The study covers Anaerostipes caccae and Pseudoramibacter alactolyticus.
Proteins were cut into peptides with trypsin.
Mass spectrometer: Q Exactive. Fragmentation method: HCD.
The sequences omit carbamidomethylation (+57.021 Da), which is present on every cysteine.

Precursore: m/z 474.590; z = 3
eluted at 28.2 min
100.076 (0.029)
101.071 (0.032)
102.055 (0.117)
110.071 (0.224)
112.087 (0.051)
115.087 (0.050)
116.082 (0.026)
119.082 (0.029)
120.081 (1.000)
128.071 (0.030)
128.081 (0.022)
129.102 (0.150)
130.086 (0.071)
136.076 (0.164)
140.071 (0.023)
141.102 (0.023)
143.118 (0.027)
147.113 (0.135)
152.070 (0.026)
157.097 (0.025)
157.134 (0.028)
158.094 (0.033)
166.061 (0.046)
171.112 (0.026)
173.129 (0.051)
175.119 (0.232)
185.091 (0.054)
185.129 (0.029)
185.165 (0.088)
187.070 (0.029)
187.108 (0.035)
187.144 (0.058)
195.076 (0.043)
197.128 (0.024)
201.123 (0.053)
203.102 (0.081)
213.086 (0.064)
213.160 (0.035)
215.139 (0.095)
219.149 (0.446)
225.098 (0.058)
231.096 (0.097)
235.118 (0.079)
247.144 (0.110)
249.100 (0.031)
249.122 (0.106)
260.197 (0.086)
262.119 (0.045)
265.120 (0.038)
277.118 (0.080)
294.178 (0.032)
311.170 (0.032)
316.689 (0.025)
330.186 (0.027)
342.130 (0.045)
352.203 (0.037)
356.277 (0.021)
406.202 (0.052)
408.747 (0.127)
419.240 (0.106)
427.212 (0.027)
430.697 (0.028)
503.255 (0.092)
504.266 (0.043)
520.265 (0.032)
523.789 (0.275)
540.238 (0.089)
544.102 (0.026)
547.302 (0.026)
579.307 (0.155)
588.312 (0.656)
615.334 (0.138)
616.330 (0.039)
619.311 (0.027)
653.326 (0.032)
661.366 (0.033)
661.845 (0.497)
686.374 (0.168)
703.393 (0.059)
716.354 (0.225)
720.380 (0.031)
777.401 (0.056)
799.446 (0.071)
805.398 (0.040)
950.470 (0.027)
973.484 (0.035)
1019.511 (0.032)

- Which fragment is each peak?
  102.055 = immonium E; 112.087 = immonium R-NH3; 120.081 = immonium F; 157.134 = int IA-CO; 158.094 = y1-NH3; 175.119 = y1; 185.129 = int IA; 203.102 = int ET-CO; 213.086 = int ET-H2O; 219.149 = a2; 231.096 = int ET; 247.144 = b2; 249.122 = int FE-CO; 277.118 = int FE; 352.203 = y6^2; 408.747 = y7^2; 419.240 = y3; 523.789 = y9^2; 579.307 = y10-H2O^2; 588.312 = y10^2; 615.334 = y5-NH3; 653.326 = y11-NH3^2; 661.845 = y11^2; 686.374 = y6-NH3; 703.393 = y6

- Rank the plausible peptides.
  VFETEIAGRPFR [99%]

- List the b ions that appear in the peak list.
  b2.

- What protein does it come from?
  Polyribonucleotide nucleotidyltransferase (pnp, E6MFH3, Pseudoramibacter alactolyticus), residues 3 to 14.